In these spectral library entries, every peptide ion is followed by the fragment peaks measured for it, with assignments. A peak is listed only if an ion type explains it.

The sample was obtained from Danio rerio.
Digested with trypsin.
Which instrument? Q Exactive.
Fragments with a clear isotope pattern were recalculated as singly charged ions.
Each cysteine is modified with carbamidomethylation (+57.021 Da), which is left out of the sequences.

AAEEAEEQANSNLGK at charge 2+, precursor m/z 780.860
102.055 | 34% (immonium E);
115.087 | 40% (a2);
129.102 | 15% (y1-H2O);
143.081 | 100% (b2);
147.113 | 13% (y1);
173.092 | 17% (int(AE-CO));
183.076 | 12% (int(AE-H2O));
201.087 | 52% (int(AE));
204.134 | 65% (y2);
231.097 | 9% (int(EE-CO));
241.081 | 32% (int(EE-H2O));
259.092 | 56% (int(EE));
272.124 | 69% (b3);
312.119 | 32% (int(AEE-H2O));
317.217 | 23% (y3);
330.129 | 63% (int(AEE));
373.172 | 10% (a4);
383.156 | 22% (b4-H2O);
401.167 | 53% (b4);
431.259 | 18% (y4);
444.209 | 13% (a5);
472.202 | 25% (b5);
518.294 | 32% (y5);
601.243 | 13% (b6);
632.335 | 52% (y6);
686.343 | 11% (y7-NH3);
703.371 | 72% (y7);
814.408 | 33% (y8-NH3);
831.435 | 31% (y8);
960.474 | 79% (y9);
1089.514 | 82% (y10);
1160.554 | 71% (y11);
1289.594 | 15% (y12)
Chance of being right: 99%

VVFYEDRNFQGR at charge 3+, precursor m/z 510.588
120.081 | 13% (immonium F);
136.076 | 8% (immonium Y);
158.092 | 2% (y1-NH3);
171.149 | 30% (a2);
175.119 | 3% (y1);
199.144 | 8% (b2);
232.141 | 2% (y2);
247.144 | 1% (int(VF));
283.144 | 8% (int(FY-CO));
311.140 | 1% (int(FY));
584.261 | 1% (y9-NH3(2+));
777.411 | 14% (y6);
875.413 | 2% (y7-NH3);
892.435 | 8% (y7);
1004.447 | 3% (y8-NH3);
1021.479 | 6% (y8);
1184.543 | 20% (y9);
1314.581 | 5% (y10-NH3);
1331.610 | 100% (y10);
1430.673 | 15% (y11)
Chance of being right: 99%

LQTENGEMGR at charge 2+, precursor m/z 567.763
101.071 | 5% (immonium Q);
102.055 | 15% (immonium E);
175.118 | 8% (y1);
225.123 | 18% (b2-NH3);
232.140 | 8% (y2);
242.150 | 34% (b2);
363.179 | 10% (y3);
663.286 | 21% (y6);
792.327 | 18% (y7);
893.377 | 100% (y8);
1003.422 | 16% (y9-H2O);
1004.400 | 12% (y9-NH3)
Chance of being right: 99%

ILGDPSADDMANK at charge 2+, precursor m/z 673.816
129.102 | 4% (y1-H2O);
130.086 | 2% (y1-NH3);
147.112 | 3% (y1);
157.097 | 2% (int(PS-CO));
171.113 | 3% (int(LG));
185.092 | 4% (int(PS));
199.180 | 81% (a2);
227.175 | 35% (b2);
244.129 | 2% (y2-NH3);
256.128 | 2% (int(PSA));
261.156 | 5% (y2);
284.196 | 4% (b3);
286.140 | 14% (int(LGD));
332.192 | 4% (y3);
371.156 | 4% (int(DPSA));
399.224 | 10% (b4);
463.232 | 9% (y4);
486.183 | 6% (int(PSADD));
532.222 | 2% (y10(2+));
578.259 | 6% (y5);
617.226 | 2% (int(PSADDM));
693.288 | 5% (y6);
764.322 | 6% (y7);
851.361 | 9% (y8);
930.393 | 3% (y9-H2O);
931.382 | 7% (y9-NH3);
948.408 | 100% (y9);
1063.423 | 2% (y10);
1120.454 | 36% (y11);
1233.535 | 7% (y12)
Chance of being right: 99%

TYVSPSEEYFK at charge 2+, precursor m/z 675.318
102.055 | 4% (immonium E);
120.081 | 13% (immonium F);
129.102 | 12% (y1-H2O);
130.086 | 7% (y1-NH3);
136.076 | 33% (immonium Y);
147.113 | 15% (y1);
159.113 | 4% (int(VS-CO));
185.093 | 3% (int(SP));
187.108 | 8% (int(VS));
237.123 | 100% (a2);
265.118 | 53% (b2);
294.181 | 3% (y2);
364.185 | 4% (b3);
443.175 | 4% (int(PSEE));
457.245 | 6% (y3);
802.360 | 5% (y6);
899.413 | 36% (y7);
986.447 | 32% (y8);
1085.513 | 24% (y9)
Chance of being right: 99%

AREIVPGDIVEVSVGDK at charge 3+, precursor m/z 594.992
102.055 | 3% (immonium E);
129.102 | 6% (y1-H2O);
130.086 | 4% (y1-NH3);
147.113 | 10% (y1);
155.082 | 2% (int(PG));
159.113 | 2% (int(VS-CO));
187.108 | 4% (int(VS));
201.123 | 14% (int(DI-CO));
229.118 | 13% (int(DI));
262.141 | 4% (y2);
270.108 | 27% (int(PGD));
319.161 | 19% (y3);
340.160 | 2% (b3-NH3);
357.188 | 3% (b3);
359.157 | 2% (int(SVGD));
383.192 | 2% (int(PGDI));
418.228 | 13% (y4);
442.277 | 2% (a4);
470.272 | 10% (b4);
505.261 | 21% (y5);
541.344 | 13% (a5);
569.340 | 43% (b5);
604.330 | 24% (y6);
715.363 | 6% (y7-H2O);
723.417 | 3% (b7);
733.370 | 41% (y7);
832.440 | 34% (y8);
838.440 | 100% (b8);
951.521 | 27% (b9);
1050.586 | 2% (b10);
1179.622 | 2% (b11);
1214.617 | 3% (y12)
Chance of being right: 99%